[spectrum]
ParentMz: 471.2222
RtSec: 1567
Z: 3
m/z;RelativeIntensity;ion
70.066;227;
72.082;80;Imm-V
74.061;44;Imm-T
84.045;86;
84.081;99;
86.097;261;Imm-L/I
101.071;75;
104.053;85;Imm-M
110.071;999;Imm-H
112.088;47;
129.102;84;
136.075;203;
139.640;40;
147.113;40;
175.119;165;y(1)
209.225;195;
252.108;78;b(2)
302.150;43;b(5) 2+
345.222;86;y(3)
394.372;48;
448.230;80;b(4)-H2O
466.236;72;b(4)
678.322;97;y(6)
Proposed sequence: HNITHMSMDVAR (prob. 0.99)
Precursor mass error: -3.4 ppm | Cleavages seen: 6 of 11 | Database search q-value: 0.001 | Species: Felis catus | Precursor neutral mass: 1410.645 Da | Order not fixed by the main ion series: H1-N2, I3-T4, S7-D9, V10-A11

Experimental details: The biological material was derived from Felis catus. Sample details: material: brain tissue; health: healthy. The digestion used trypsin. Tandem mass spectra were obtained on Q Exactive HF by means of HCD fragmentation.